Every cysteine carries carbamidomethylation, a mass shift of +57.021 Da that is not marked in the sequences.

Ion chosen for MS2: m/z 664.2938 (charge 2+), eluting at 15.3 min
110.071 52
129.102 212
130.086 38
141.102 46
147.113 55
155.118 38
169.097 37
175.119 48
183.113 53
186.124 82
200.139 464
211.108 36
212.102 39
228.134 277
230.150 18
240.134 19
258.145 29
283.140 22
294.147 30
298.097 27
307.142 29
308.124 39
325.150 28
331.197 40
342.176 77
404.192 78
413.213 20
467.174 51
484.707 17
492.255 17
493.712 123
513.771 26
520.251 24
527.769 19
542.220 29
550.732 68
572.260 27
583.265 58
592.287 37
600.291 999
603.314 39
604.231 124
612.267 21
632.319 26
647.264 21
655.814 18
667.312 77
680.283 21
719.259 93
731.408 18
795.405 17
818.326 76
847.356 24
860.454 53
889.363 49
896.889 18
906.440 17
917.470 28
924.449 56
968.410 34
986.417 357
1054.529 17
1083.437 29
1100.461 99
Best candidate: NINPAVDHCCK - fairly confident, 90%
Modifications: only the fixed ones
Monoisotopic mass: 1326.5809 Da
Share of listed intensity explained: 56%
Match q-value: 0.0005
Peak labels: y1 +K 147.113 | y2 +C 307.142 | y3 +C 467.174 | y4 +H 604.231 | y5 +D 719.259 | y6 +V 818.326 | y7 +A 889.363 | y8 +P 986.417 | y8^2 493.712 | y9 +N 1100.461 | y9^2 550.732 | b2 +NI 228.134 | b3 +N 342.176 | y1-H2O 129.102 | y1-NH3 130.086 | y8-H2O 968.410 | y8-H2O^2 484.707 | y9-NH3 1083.437 | y9-NH3^2 542.220 | b2-NH3 211.108 | b3-NH3 325.150 | b5-H2O 492.255 | a2 200.139 | internal PA-CO 141.102 | internal PA 169.097 | internal NP 212.102 | internal NPA 283.140 | internal HC 298.097 | internal PAVDH 520.251 | internal PAVDHC 680.283 | Imm-H 110.071

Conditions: Protein cleavage by trypsin. MS/MS acquired on Q Exactive HF-X.